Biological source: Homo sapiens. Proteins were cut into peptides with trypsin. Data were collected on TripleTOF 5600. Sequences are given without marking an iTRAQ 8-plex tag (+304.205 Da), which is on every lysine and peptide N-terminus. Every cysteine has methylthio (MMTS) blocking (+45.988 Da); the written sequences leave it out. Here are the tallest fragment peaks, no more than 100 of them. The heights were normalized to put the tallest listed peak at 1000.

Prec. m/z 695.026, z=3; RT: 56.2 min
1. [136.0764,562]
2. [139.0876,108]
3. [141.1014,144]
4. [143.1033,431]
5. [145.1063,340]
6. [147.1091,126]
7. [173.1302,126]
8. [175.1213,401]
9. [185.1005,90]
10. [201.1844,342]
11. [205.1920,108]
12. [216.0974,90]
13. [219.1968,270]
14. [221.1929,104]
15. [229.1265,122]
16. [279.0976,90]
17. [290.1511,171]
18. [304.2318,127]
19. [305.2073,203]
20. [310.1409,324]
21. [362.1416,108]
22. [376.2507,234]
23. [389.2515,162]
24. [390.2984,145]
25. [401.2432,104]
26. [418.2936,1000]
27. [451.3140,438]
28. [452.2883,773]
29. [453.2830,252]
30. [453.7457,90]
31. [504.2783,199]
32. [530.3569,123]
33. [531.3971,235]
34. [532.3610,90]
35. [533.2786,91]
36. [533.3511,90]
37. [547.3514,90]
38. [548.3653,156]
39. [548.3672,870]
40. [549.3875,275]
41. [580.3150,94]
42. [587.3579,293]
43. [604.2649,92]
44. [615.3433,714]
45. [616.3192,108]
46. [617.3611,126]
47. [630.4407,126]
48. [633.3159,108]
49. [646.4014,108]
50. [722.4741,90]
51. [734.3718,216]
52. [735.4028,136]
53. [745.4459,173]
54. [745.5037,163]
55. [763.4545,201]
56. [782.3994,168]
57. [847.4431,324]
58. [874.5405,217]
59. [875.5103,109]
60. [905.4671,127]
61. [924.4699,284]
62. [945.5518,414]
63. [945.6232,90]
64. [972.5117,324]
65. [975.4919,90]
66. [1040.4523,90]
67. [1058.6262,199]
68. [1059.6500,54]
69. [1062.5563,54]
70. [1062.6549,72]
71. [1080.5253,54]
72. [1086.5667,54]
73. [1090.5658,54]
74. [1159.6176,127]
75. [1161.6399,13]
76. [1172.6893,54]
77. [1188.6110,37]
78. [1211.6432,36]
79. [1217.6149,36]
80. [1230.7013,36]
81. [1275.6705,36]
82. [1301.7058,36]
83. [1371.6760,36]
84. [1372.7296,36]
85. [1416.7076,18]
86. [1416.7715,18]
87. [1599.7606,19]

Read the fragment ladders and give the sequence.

The precursor, m/z 695.026 with charge state 3+, has neutral mass 2082.056 Da.

Series: y; read from: C-terminus; start: water plus a proton (19.018):
y1 175.1213: +156.1035 = R
y3 389.2515: +214.1302 = maybe L/I + T; order not shown
y4 504.2783: +115.0268 = D
y5 633.3159: +129.0376 = E
y6 734.3718: +101.0559 = T
y7 847.4431: +113.0713 = L/I
y8 975.4919: +128.0488 = Q
y(n) 1371.6760: +396.1841 = a gap, left open
Taking the last y ion from MH+ leaves 711.39 = a gap, left open

b series, N-terminal end first, starting from the mass of a proton (1.007):
b1 452.2883: +451.2810 = F with the terminal +304.21
b2 615.3433: +163.0550 = Y
b(n) 924.4699: +309.1266 = a gap, left open

From b 615.3433, y 1371.6760 and the neutral mass: 97.05 = P
From b 924.4699, y 1371.6760 and the neutral mass: 212.08 = maybe D + P; order not shown
From b 924.4699, y 975.4919 and the neutral mass: 184.11 = maybe A + L/I; order not shown

So far the sequence reads FYP{212.08}{184.11}QLTED{214.1302}R, with masses in place of the unread parts. I and L are not distinguished.

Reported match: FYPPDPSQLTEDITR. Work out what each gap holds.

PD weighs 212.080, for the gap of 212.08.
PS weighs 184.085, for the gap of 184.11.
IT weighs 214.132, for the gap of 214.1302.
Peptide mass: 2082.058 Da (calculated).

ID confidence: 99%
Annotated peaks: [(175.1213, "y1"), (389.2515, "y3"), (504.2783, "y4"), (633.3159, "y5"), (734.3718, "y6"), (847.4431, "y7"), (975.4919, "y8"), (1062.5563, "y9"), (1159.6176, "y10"), (1371.6760, "y12"), (452.2883, "b1"), (615.3433, "b2"), (924.4699, "b5"), (1090.5658, "b7-H2O"), (587.3579, "a2"), (310.1409, "PPD internal"), (136.0764, "imm Y")]